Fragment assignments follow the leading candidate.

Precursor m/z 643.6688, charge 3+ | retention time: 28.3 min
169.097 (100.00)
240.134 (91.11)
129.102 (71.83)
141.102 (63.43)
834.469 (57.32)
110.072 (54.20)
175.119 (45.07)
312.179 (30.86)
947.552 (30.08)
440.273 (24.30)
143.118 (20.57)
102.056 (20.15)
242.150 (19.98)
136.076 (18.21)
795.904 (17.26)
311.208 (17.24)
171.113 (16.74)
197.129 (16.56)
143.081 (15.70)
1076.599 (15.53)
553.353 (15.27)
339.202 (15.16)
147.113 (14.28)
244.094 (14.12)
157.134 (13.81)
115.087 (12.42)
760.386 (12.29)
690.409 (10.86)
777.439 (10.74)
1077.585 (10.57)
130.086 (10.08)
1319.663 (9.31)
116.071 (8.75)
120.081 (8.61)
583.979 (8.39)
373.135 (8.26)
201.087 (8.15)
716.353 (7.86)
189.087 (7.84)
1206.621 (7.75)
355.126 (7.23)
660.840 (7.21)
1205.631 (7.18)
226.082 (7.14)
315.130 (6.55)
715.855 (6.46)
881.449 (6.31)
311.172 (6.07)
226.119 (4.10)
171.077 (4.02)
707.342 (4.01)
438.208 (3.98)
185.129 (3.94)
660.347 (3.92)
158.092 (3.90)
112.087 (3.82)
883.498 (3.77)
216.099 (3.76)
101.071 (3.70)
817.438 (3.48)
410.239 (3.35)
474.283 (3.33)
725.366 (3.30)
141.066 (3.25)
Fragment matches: b2 169.097; b3 240.134; a2 141.102; y7 834.469; H immonium 110.072; y1 175.119; y2 312.179; y8 947.552; y3 440.273; internal AV-CO 143.118; E immonium 102.056; internal AAV 242.150; y14++ 795.904; a4 311.208; internal AV 171.113; internal AA 143.081; y9 1076.599; y4 553.353; b4 339.202; internal EN 244.094; internal AA-CO 115.087; y13++ 760.386; y5 690.409; y6 777.439; y11 1319.663; internal ENE 373.135; internal AE 201.087; y12-NH3++ 716.353; internal ENE-H2O 355.126; y10 1205.631; internal EN-H2O 226.082; internal AEN 315.130; y12-H2O++ 715.855; b8-NH3 707.342; y11++ 660.347; y1-NH3 158.092; R-NH3 immonium 112.087; internal EN-CO 216.099; y7-NH3 817.438; b5 410.239; y8++ 474.283
Hits:
  PAAVAAENEEIGSHIKHR	99%
Precursor error: -1.0 ppm; Explained intensity: 77%; Bond coverage: 15 of 17; Observed mass: 1927.985 Da; Residues the ladder does not order: P1-A2, A6-E7

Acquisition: The origin of the sample is Homo sapiens. Conditions of this sample: material: peripheral blood mononuclear cells; treatment: inflammatory stimulation; extract: cytoplasmic protein fraction; method: Q Exactive, shotgun LC-MS/MS. Proteins were digested with trypsin. The fragments were produced by HCD.